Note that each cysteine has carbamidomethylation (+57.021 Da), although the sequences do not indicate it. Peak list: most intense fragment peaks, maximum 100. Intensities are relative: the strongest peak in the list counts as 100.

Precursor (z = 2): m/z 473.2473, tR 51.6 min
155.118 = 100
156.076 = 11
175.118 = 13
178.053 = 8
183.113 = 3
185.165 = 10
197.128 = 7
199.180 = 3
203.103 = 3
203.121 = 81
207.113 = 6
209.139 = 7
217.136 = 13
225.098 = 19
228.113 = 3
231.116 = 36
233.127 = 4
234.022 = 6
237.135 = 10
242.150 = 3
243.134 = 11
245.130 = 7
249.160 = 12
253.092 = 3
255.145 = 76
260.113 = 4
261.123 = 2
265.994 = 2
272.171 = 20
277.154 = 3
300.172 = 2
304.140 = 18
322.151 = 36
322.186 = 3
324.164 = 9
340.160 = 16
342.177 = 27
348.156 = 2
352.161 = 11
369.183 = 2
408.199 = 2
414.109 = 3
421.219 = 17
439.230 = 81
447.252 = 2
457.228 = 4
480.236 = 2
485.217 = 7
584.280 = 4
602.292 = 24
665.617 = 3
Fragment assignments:
255.145 y2
342.177 y3
439.230 y4
602.292 y5
231.116 b2
237.135 y2-H2O
324.164 y3-H2O
421.219 y4-H2O
584.280 y5-H2O
203.121 a2
217.136 int. ML-CO
225.098 int. SH
233.127 int. YP-CO
245.130 int. ML
249.160 int. LY-CO
261.123 int. YP
277.154 int. LY
304.140 int. PSH-H2O
322.151 int. PSH
348.156 int. YPS
485.217 int. YPSH
Call: VMLYPSHV
ID confidence: very strong
Other contenders: n/a
PTMs: none
Formula: C44H68N10O11S
Calculated mass: 944.4790 Da
Share of listed intensity explained: 64%
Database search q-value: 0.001
Observed mass: 944.480 Da

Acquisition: Tissue lysis, acetone precipitation, reduction and alkylation, trypsin digestion, ZipTip C18 cleanup; nano-LC on a 50 cm PepMap C18 column with a Q Exactive, data-dependent top-10 HCD, label-free quantification. Sample details: organism: Carassius carassius. Protein digestion was performed with trypsin. The experiment used Q Exactive as its mass spectrometer.